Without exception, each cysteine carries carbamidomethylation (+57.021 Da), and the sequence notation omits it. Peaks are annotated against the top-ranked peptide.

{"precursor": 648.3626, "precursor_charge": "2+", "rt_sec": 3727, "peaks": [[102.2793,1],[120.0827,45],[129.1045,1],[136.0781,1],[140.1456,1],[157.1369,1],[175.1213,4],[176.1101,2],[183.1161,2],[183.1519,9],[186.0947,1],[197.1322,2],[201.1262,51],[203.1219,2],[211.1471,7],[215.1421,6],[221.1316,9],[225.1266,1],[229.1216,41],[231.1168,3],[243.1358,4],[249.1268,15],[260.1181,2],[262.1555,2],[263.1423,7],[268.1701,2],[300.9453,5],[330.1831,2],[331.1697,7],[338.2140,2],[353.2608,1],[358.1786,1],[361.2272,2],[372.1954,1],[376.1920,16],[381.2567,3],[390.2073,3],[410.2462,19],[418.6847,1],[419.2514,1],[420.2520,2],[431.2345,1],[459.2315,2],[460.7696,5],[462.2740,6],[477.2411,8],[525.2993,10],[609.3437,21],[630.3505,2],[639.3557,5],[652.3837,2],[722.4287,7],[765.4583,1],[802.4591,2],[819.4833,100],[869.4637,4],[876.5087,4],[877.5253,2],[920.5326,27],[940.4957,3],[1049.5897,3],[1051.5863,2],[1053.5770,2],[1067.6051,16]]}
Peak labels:
ion	m/z
y1 +R	175.1213
y2 +S	262.1555
y3 +V	361.2272
y4 +T	462.2740
y5 +F	609.3437
y6 +I	722.4287
y7 +P	819.4833
y7++	410.2462
y8 +T	920.5326
y8++	460.7696
y9 +F	1067.6051
b2 +DL	229.1216
b3 +F	376.1920
b4 +T	477.2411
y7-NH3	802.4591
y9-H2O	1049.5897
y9-H2O++	525.2993
b3-H2O	358.1786
b4-H2O	459.2315
a2	201.1262
parent-H2O++	639.3557
PI-CO internal	183.1519
PI internal	211.1471
FT-CO internal	221.1316
FT-H2O internal	231.1168
FT internal	249.1268
immonium F	120.0827
Candidate peptides:
- DLFTPIFTVSR (prob. 0.99)
Molecular formula: C61H94N14O17
Theoretical neutral mass: 1294.6921 Da
Error: +14.3 ppm
Intensity explained: 83%
Cleavages seen: 9 of 10
Source protein: Citrate synthase (citZ, A0A1D2KCE5)

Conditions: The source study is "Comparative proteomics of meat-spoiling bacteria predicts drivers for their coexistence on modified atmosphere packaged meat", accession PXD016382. The sample: material: bacterial cells; medium: meat simulation medium; time: exponential growth phase. Proteins were digested with trypsin. How were the spectra acquired? On Q Exactive HF-X, using HCD.